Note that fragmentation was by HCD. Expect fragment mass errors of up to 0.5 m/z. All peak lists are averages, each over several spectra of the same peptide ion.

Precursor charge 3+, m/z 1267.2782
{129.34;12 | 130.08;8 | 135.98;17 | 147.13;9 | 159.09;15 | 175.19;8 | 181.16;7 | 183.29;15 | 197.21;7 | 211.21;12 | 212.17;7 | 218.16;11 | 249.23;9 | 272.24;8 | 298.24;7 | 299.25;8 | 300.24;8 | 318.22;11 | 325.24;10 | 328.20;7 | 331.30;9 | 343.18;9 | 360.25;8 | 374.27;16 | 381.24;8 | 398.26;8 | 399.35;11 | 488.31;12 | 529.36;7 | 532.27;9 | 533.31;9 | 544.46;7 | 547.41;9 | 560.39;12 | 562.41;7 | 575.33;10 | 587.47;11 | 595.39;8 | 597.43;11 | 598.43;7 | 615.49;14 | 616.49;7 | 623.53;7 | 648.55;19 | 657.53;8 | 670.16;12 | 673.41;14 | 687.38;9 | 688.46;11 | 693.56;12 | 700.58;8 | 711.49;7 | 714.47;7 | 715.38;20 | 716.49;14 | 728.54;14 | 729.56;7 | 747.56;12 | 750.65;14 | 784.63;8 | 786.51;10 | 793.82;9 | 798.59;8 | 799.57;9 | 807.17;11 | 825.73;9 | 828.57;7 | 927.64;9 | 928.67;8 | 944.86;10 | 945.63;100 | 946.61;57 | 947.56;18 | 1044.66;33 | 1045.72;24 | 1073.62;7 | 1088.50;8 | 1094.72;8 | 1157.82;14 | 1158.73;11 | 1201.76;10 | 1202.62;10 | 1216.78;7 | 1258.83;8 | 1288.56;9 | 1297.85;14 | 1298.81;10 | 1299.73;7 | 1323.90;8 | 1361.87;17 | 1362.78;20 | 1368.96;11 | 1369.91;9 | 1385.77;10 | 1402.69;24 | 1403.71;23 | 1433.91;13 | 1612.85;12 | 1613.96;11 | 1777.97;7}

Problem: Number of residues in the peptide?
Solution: The peptide has 34 residues.

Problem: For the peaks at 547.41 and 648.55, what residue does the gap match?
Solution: Gap of 101.14 observed, consistent with residue mass 101.05 for threonine (T).

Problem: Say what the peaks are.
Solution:
- y1+, 147.13
- Imm-W, 159.09
- y2+, 218.16
- y3+, 331.30
- y7++, 374.27
- y5-H2O+, 529.36
- y5+, 547.41
- b4-H2O+, 560.39
- y6+, 648.55
- a5+, 687.38
- b5+, 715.38
- y7+, 747.56
- b12++, 750.65
- b13++, 807.17
- y9-H2O+, 927.64
- y9+, 945.63
- y9+ isotope, 946.61
- y10+, 1044.66
- y10+ isotope, 1045.72
- b8+, 1088.50
- y11+, 1157.82
- y11+ isotope, 1158.73
- b9+, 1201.76
- b10+, 1288.56
- y13+, 1361.87
- b11-NH3+, 1385.77
- b11+, 1402.69
- b11+ isotope, 1403.71
- b13+, 1612.85
- b13+ isotope, 1613.96

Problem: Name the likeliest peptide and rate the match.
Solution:
#1 WFDEHPEFLSNPLYIGGDSYAGM[Oxidation]IVPTVTSEIAK (99%)

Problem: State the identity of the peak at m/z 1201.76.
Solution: That peak, m/z 1201.76, is b9+: the first 9 residues (WFDEHPEFL), charge 1+.

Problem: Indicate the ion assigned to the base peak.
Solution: m/z 945.63, ion y9+, the last 9 residues (PTVTSEIAK), charge 1+.

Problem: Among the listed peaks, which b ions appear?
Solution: b5, b8, b9, b10, b11, b12 and b13.

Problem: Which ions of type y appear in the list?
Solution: y1, y2, y3, y5, y6, y7, y9, y10, y11 and y13.